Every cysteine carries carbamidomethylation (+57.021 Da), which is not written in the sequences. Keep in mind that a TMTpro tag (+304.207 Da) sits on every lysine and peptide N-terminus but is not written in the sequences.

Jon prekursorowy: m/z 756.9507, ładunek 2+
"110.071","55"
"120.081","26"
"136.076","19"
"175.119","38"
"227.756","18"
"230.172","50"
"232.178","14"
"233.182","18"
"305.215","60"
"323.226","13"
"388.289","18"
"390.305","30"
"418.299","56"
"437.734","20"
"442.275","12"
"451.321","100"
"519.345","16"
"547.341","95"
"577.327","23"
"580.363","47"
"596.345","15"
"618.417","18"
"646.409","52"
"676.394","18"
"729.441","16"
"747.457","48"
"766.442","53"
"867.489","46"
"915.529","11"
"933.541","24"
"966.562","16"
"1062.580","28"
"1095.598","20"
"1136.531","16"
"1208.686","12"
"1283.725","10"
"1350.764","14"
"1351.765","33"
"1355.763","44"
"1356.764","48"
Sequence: LEVTWEK - high
Modified residues: only the fixed ones
Elemental formula: C58[13C]14H115N11[15N]4O19
Precursor mass error: +1.6 ppm
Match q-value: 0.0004
Taxon: Homo sapiens
Residues the ladder does not order: none
Labelled peaks: 305.215 intact tag; 390.305 a1; 418.299 b1; 451.321 y1; 519.345 a2; 547.341 b2; 580.363 y2; 618.417 a3; 646.409 b3; 729.441 b4-18; 747.457 b4; 766.442 y3; 867.489 y4; 915.529 b5-18; 933.541 b5; 966.562 y5; 1062.580 b6; 1095.598 y6

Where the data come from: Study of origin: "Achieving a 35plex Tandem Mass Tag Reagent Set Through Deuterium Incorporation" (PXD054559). The analysed material came from Homo sapiens. Recorded for this sample: material: cells. Cleaved with trypsin. Fragmentation type: HCD.